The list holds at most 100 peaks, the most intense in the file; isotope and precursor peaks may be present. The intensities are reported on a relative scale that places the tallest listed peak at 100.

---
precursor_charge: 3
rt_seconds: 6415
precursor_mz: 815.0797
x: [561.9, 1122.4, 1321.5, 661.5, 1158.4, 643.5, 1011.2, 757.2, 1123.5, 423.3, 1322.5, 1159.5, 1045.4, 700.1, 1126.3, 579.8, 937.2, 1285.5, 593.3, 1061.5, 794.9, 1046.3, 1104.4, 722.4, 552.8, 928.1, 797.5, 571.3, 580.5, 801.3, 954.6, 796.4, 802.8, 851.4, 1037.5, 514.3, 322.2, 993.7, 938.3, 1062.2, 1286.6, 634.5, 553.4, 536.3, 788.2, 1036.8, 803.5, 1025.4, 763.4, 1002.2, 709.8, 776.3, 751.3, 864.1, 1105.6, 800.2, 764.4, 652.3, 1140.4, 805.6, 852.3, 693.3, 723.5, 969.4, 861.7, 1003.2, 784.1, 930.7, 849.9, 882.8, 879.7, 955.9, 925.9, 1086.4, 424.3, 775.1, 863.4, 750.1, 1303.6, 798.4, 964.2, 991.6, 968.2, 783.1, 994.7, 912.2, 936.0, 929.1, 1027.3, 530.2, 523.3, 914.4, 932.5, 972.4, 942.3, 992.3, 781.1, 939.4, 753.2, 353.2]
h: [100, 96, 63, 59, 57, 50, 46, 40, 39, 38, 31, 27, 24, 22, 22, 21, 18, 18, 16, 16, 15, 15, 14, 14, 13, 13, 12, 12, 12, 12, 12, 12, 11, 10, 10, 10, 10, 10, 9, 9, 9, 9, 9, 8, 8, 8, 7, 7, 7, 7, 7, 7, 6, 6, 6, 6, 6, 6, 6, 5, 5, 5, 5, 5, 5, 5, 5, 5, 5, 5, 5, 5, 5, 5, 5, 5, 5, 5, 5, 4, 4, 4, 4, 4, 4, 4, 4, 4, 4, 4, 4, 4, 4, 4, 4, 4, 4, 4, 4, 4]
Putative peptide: VGPVSMPYTLLYPSSEEGLTFR (99%)
Modified residues: none
Precursor mass error: +1.3 ppm
Intensity explained: 65%
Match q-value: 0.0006
Protein's organism: Pisum sativum
Measured neutral mass: 2442.217 Da
Residues whose order the peaks leave open: V1-V4, S5-M6, P7-T9, F21-R22
What each peak is: 561.9 [y(10)++] | 1122.4 [y(10)] | 1321.5 [b(12)] | 661.5 [b(12)++] | 1158.4 [b(11)] | 643.5 [y(11)++] | 1011.2 [b(19)++] | 1123.5 [y(10) iso1] | 423.3 [y(3)] | 1322.5 [b(12) iso1] | 1159.5 [b(11) iso1] | 1045.4 [b(10)] | 700.1 [y(12)++] | 579.8 [b(11)++] | 937.2 [y(16)++] | 1285.5 [y(11)] | 593.3 [y(5)] | 1061.5 [b(20)++] | 1046.3 [b(10) iso1] | 1104.4 [y(10)-H2O] | 722.4 [y(6)] | 571.3 [b(6)] | 954.6 [b(18)++] | 851.4 [y(7)] | 322.2 [y(2)] | 1286.6 [y(11) iso1] | 536.3 [y(4)] | 1025.4 [y(9)] | 1105.6 [y(10)-H2O iso1] | 852.3 [y(7) iso1] | 723.5 [y(6) iso1] | 424.3 [y(3) iso1] | 914.4 [b(9)-H2O] | 932.5 [b(9)] | 353.2 [b(4)]

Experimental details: Sample organism: Lathyrus oleraceus. Recorded for this sample: strain: k-3358 (low responsive); material: root; treatment: Rhizobium leguminosarum bv. viciae RCAM 1026 + arbuscular mycorrhizal fungi; time: 4 weeks growth; medium: non-sterile soil. Proteolysis was carried out with trypsin. These are CID spectra acquired on LTQ Orbitrap. Low-resolution MS/MS; allow 0.5 m/z on fragment masses.